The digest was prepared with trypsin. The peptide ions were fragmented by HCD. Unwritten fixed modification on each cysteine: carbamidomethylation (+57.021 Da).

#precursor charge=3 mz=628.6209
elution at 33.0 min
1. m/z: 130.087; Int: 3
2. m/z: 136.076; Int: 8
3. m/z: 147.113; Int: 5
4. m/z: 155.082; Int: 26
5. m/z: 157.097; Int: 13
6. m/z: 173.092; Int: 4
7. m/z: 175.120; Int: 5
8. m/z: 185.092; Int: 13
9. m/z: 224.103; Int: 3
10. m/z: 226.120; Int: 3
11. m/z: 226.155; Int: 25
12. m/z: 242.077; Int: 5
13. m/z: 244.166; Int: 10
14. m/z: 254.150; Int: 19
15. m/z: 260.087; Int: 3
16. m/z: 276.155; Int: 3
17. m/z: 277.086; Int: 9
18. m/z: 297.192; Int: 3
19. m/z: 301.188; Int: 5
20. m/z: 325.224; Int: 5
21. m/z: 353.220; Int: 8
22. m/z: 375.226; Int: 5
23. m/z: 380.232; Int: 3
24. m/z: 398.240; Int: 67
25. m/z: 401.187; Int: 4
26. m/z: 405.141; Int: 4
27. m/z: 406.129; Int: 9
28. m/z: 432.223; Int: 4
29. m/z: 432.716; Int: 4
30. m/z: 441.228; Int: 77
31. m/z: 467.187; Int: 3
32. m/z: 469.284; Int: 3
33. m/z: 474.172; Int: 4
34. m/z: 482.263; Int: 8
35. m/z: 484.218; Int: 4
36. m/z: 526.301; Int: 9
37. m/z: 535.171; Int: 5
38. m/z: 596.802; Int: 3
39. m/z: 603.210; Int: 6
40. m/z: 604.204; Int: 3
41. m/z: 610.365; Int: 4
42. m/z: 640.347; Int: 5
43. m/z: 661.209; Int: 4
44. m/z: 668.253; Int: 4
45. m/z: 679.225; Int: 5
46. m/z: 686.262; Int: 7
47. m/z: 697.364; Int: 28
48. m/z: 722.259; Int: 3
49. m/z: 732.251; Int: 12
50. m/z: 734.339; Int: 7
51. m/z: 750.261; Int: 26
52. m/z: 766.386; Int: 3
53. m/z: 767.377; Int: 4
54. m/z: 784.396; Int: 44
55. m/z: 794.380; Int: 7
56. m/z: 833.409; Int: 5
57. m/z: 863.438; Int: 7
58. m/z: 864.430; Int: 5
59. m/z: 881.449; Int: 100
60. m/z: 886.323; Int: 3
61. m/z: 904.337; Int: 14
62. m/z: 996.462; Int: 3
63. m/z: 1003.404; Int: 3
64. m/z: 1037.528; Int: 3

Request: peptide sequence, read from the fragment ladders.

Precursor neutral mass is 1882.841 Da (m/z 628.6209, charge state 3+).

We read the y series from the C-terminus, starting from water plus a proton (19.018):
y1 147.113: +128.095 = K
y2 244.166: +97.053 = P
y3 301.188: +57.022 = G
y4 398.240: +97.052 = P
y? 526.301: +128.061 = a gap that fits Q, or A + G (order open)
y? 640.347: +114.046 = N
y? 697.364: +57.017 = G
y? 784.396: +87.032 = S
y? 881.449: +97.053 = P
How far from the last y ion to MH+? 1002.40 = a gap that this step does not resolve

With a proton (1.007) as the starting point, the b ladder from the N-terminus reads:
b2 277.086: +276.079 = a gap that fits E + M(+15.99) (order open)
b3 406.129: +129.043 = E
b4 535.171: +129.042 = E
b6 679.225: +144.054 = a gap that fits G + S (order open)
b7 750.261: +71.036 = A
b9 904.337: +154.076 = a gap that fits G + P (order open)
b10 1003.404: +99.067 = V

Putting the steps together: [gap 276.079]EE[gap 144.054]A[gap 154.076]VPSGN[gap 128.061]PGPK. This is not a full sequence.

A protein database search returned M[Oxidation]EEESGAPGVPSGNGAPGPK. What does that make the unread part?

276.079: M[Oxidation]E, 276.078 by calculation
144.054: SG, 144.053 by calculation
154.076: PG, 154.074 by calculation
128.061: GA, 128.059 by calculation
Total: 1882.837 Da calculated, 1882.841 Da from the precursor.

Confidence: 99%
Annotated peaks: 147.113 = y1+, 244.166 = y2+, 301.188 = y3+, 398.240 = y4+, 526.301 = y6+, 640.347 = y7+, 697.364 = y8+, 784.396 = y9+, 881.449 = y10+, 441.228 = y10++, 277.086 = b2+, 406.129 = b3+, 535.171 = b4+, 679.225 = b6+, 750.261 = b7+, 904.337 = b9+, 1003.404 = b10+, 130.087 = y1-NH3+, 226.155 = y2-H2O+, 380.232 = y4-H2O+, 766.386 = y9-H2O+, 767.377 = y9-NH3+, 863.438 = y10-H2O+, 864.430 = y10-NH3+, 432.223 = y10-H2O++, 432.716 = y10-NH3++, 661.209 = b6-H2O+, 686.262 = b7-CH4SO+, 732.251 = b7-H2O+, 886.323 = b9-H2O+, 155.082 = int. PG, 157.097 = int. GV, 185.092 = int. PS, 226.120 = int. GAP, 254.150 = int. PGV, 484.218 = int. PSGNGA